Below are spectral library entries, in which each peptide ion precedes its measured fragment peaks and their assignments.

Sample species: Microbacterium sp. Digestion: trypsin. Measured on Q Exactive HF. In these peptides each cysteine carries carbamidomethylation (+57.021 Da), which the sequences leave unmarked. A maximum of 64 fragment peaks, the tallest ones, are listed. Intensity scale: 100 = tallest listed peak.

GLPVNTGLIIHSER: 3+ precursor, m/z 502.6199
mz:169.134 ab:100 int(PV-CO) / mz:143.118 ab:70 a(2) / mz:528.253 ab:40 y(4) /
mz:641.337 ab:39 y(5) / mz:197.129 ab:27 int(PV) / mz:754.421 ab:23 y(6) /
mz:924.526 ab:21 y(8) / mz:391.194 ab:20 y(3) / mz:175.119 ab:20 y(1) /
mz:216.099 ab:16 int(NT) / mz:110.072 ab:16 imm(H) / mz:1139.618 ab:15 y(10) /
mz:171.113 ab:14 b(2) / mz:273.119 ab:13 int(NTG) / mz:311.172 ab:12 int(PVN) /
mz:386.204 ab:12 int(NTGL) / mz:1025.571 ab:9 y(9) / mz:582.320 ab:9 b(6) /
mz:288.203 ab:9 / mz:188.103 ab:7 int(NT-CO) / mz:120.081 ab:7 /
mz:274.188 ab:6 / mz:867.500 ab:6 y(7) / mz:171.076 ab:5 /
mz:214.119 ab:4 int(VN) / mz:136.076 ab:4 / mz:129.102 ab:4 /
mz:565.295 ab:4 b(6)-NH3 / mz:469.243 ab:4 int(PVNTG) / mz:358.209 ab:4 /
mz:143.082 ab:2 / mz:695.409 ab:2 / mz:272.161 ab:2 int(TGL) /
mz:499.287 ab:2 / mz:304.161 ab:2 y(2) / mz:570.307 ab:2 y(10)(2+) /
mz:199.180 ab:2 / mz:528.338 ab:2 / mz:764.404 ab:2 /
mz:564.313 ab:2 b(6)-H2O / mz:369.178 ab:2 / mz:158.092 ab:2 y(1)-NH3 /
mz:746.382 ab:2 / mz:554.329 ab:2 a(6) / mz:198.088 ab:2 int(NT-H2O) /
mz:213.057 ab:2 / mz:159.077 ab:2 int(TG) / mz:302.524 ab:2 /
mz:451.229 ab:2 / mz:385.244 ab:2 int(TGLI) / mz:145.097 ab:2 /
mz:1122.592 ab:2 y(10)-NH3 / mz:251.149 ab:2 int(IH) / mz:646.358 ab:2 /
mz:255.109 ab:2 int(NTG-H2O) / mz:682.385 ab:2 / mz:225.098 ab:1 int(HS) /
mz:412.222 ab:1 int(PVNT) / mz:264.631 ab:1 y(4)(2+) / mz:341.182 ab:1 /
mz:368.191 ab:1
Conf.: 0.99

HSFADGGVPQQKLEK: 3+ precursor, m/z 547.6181
mz:672.273 ab:100 b(7) / mz:870.508 ab:91 y(7) / mz:129.103 ab:45 y(1)-H2O /
mz:225.098 ab:44 b(2) / mz:226.119 ab:33 int(PQ) / mz:771.344 ab:30 b(8) /
mz:147.113 ab:28 y(1) / mz:654.268 ab:24 b(7)-H2O / mz:130.087 ab:21 y(1)-NH3 /
mz:743.348 ab:20 a(8) / mz:645.399 ab:19 y(5) / mz:724.401 ab:18 int(PQQKLE) /
mz:773.451 ab:18 y(6) / mz:517.336 ab:17 y(4) / mz:389.240 ab:11 y(3) /
mz:435.756 ab:10 y(7)(2+) / mz:115.087 ab:10 / mz:756.426 ab:10 y(6)-NH3 /
mz:628.367 ab:10 y(5)-NH3 / mz:482.273 ab:10 int(PQQK) / mz:354.179 ab:9 int(PQQ) /
mz:577.348 ab:9 / mz:595.356 ab:9 int(PQQKL) / mz:753.330 ab:9 b(8)-H2O /
mz:615.253 ab:9 b(6) / mz:644.280 ab:9 a(7) / mz:258.145 ab:9 y(2)-H2O /
mz:558.235 ab:9 b(5) / mz:597.244 ab:8 b(6)-H2O / mz:240.135 ab:8 /
mz:540.222 ab:8 b(5)-H2O / mz:197.103 ab:8 a(2) / mz:198.124 ab:8 int(PQ-CO) /
mz:443.205 ab:6 b(4) / mz:372.167 ab:6 b(3) / mz:213.314 ab:6 /
mz:324.145 ab:6 / mz:302.484 ab:6 / mz:257.160 ab:6 int(QK)
Conf.: 0.99

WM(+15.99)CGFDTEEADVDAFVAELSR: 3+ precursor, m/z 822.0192
mz:1007.514 ab:100 y(9) / mz:575.315 ab:79 y(5) / mz:674.388 ab:58 y(6) /
mz:892.484 ab:54 y(8) / mz:504.278 ab:36 y(4) / mz:175.118 ab:32 y(1) /
mz:187.108 ab:30 / mz:213.160 ab:17 / mz:185.165 ab:16 /
mz:259.091 ab:16 int(EE) / mz:253.096 ab:15 / mz:262.151 ab:15 y(2) /
mz:1043.353 ab:14 b(8) / mz:698.242 ab:13 b(5) / mz:1106.586 ab:13 y(10) /
mz:1358.486 ab:12 / mz:375.235 ab:11 y(3) / mz:284.197 ab:11 /
mz:219.151 ab:11 / mz:401.173 ab:11 / mz:334.120 ab:11 b(2) /
mz:330.130 ab:11 int(EEA) / mz:1221.644 ab:10 / mz:1172.401 ab:10 b(9) /
mz:896.315 ab:10 b(7)-H2O / mz:298.103 ab:9 / mz:302.482 ab:9 /
mz:187.552 ab:9 / mz:229.119 ab:8 / mz:171.112 ab:8 int(VA)
Conf.: 0.99